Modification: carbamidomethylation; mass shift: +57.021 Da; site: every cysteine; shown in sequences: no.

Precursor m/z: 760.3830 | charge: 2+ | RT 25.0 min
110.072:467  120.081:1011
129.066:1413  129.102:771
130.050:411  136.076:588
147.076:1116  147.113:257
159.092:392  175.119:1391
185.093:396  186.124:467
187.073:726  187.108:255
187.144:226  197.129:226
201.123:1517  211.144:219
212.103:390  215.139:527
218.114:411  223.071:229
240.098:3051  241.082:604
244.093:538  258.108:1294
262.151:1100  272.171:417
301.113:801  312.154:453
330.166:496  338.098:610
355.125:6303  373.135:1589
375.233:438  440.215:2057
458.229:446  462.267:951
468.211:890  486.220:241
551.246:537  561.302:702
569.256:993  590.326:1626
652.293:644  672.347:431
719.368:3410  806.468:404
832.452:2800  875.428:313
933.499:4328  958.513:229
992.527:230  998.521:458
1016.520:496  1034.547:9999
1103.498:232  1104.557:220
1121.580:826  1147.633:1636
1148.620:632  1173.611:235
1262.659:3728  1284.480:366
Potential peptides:
* EQDITTLEQSISR, probability 99%
Modified residues: none; Explained intensity: 71%; Bond coverage: 11 of 12; Organism: Homo sapiens; Precursor neutral mass: 1518.751 Da; Residues the ladder does not order: E1-Q2
Peak labels: y1 at 175.119 | internal IT-28 at 187.144 | internal IT-18 at 197.129 | internal SI at 201.123 | internal IT at 215.139 | b2-18 at 240.098 | b2-17 at 241.082 | internal QD at 244.093 | b2 at 258.108 | y2 at 262.151 | internal DIT-18 at 312.154 | internal DIT at 330.166 | b3-18 at 355.125 | b3 at 373.135 | y3 at 375.233 | y4 at 462.267 | b4-18 at 468.211 | b4 at 486.220 | b5-18 at 569.256 | y5 at 590.326 | y6 at 719.368 | y7 at 832.452 | y8 at 933.499 | y9 at 1034.547 | y10 at 1147.633 | y11 at 1262.659

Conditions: Source organism: Homo sapiens. Conditions of this sample: run type: fraction series; strain: Hep3B; material: cells; health: hepatocellular carcinoma; method: Q Exactive, data-dependent LC-MS/MS; fraction: fraction 21. Tandem mass spectra were obtained by HCD.